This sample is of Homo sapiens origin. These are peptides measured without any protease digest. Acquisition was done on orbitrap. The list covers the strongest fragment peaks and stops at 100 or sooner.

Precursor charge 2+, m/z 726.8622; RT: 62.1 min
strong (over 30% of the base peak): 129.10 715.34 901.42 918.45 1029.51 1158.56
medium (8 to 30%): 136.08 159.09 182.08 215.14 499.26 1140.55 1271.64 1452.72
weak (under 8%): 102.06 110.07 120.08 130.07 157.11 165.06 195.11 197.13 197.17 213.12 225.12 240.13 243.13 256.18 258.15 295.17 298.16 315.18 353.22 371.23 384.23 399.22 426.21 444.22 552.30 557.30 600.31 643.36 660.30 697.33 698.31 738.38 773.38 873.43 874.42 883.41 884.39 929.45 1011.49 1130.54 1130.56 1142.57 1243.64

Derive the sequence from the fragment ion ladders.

In neutral form, the 2+ precursor at m/z 726.8622 has a mass of 1451.710 Da.

y series (read from the C-terminus; start 19.018, water plus a proton):
y1 182.08: +163.06 = Y
y2 295.17: +113.09 = L/I
y4 552.30: +257.13 = perhaps A + W, or E + K, or R + T (order unknown)
y5 738.38: +186.08 = W
Difference between MH+ and the last y ion: 714.34 = unidentified residues

b fragments, read from the N-terminus, starting with one proton (1.007):
b2 256.18: +255.17 = perhaps R + V (order unknown)
b3 384.23: +128.05 = Q
b4 499.26: +115.03 = D
b5 600.31: +101.05 = T
b6 715.34: +115.03 = D
b7 901.42: +186.08 = W
b8 1029.51: +128.09 = K
b9 1158.56: +129.05 = E
b10 1271.64: +113.08 = L/I
From the final b ion to the full peptide (MH+, water subtracted): 163.07 = Y

These steps get as far as {255.17}QDTDWKELY, leaving the gaps open. L stands for leucine or isoleucine, which have the same mass.

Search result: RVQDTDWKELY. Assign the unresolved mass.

255.17 Da is RV, whose residues add up to 255.170.
Peptide mass: 1451.704 Da (calculated).

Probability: 0.99
Peak annotations: y1 at 182.08 | y2 at 295.17 | y4 at 552.30 | y5 at 738.38 | b2 at 256.18 | b3 at 384.23 | b4 at 499.26 | b5 at 600.31 | b6 at 715.34 | b7 at 901.42 | b8 at 1029.51 | b9 at 1158.56 | b10 at 1271.64 | b6-18 at 697.33 | b6-17 at 698.31 | b7-18 at 883.41 | b7-17 at 884.39 | b8-18 at 1011.49 | b9-18 at 1140.55 | a9 at 1130.56 | a10 at 1243.64 | parent at 1452.72 | internal-EL-28 at 215.14 | internal-EL-18 at 225.12 | internal-KE-18 at 240.13 | internal-EL at 243.13 | internal-KE at 258.15 | internal-WK at 315.18 | internal-KEL-18 at 353.22 | internal-KEL at 371.23 | internal-WKE-18 at 426.21 | internal-WKE at 444.22 | internal-WKEL at 557.30 | immonium E at 102.06 | immonium Y at 136.08 | immonium W at 159.09